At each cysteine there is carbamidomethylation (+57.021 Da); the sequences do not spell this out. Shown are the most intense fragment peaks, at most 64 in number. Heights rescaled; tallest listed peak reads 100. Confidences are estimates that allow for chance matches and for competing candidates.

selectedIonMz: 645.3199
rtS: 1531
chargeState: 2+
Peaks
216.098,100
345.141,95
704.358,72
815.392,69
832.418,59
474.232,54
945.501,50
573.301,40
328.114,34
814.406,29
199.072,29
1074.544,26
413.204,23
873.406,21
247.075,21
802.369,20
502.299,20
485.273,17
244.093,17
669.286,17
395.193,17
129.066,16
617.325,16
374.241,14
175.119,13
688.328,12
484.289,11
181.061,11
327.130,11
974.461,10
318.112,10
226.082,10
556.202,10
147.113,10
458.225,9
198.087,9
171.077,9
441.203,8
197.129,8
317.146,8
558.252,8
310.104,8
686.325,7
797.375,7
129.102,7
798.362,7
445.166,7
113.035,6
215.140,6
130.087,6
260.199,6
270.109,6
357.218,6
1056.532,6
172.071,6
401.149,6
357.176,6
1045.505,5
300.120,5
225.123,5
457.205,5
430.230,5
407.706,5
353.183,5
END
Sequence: TNEIQSDQNLK (prob. 0.99)
PTMs: none
Precursor mass error: -0.5 ppm
Intensity explained: 66%
Cleavages seen: 9 of 10
Observed mass: 1288.625 Da
Order not fixed by the main ion series: T1-N2
Peak assignments:
- 129.102: y1-H2O
- 130.087: y1-NH3
- 147.113: y1
- 198.087: b2-H2O
- 199.072: b2-NH3
- 216.098: b2
- 226.082: int(NE-H2O)
- 244.093: int(NE)
- 260.199: y2
- 317.146: a3
- 327.130: b3-H2O
- 328.114: b3-NH3
- 345.141: b3
- 357.176: int(NEI)
- 357.218: y3-NH3
- 374.241: y3
- 407.706: y7-H2O 2+
- 430.230: a4
- 441.203: b4-NH3
- 445.166: int(SDQN)
- 458.225: b4
- 484.289: y4-H2O
- 485.273: y4-NH3
- 502.299: y4
- 617.325: y5
- 704.358: y6
- 814.406: y7-H2O
- 815.392: y7-NH3
- 832.418: y7
- 945.501: y8
- 1056.532: y9-H2O
- 1074.544: y9

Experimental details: Derived from Homo sapiens. The fragmentation method was HCD.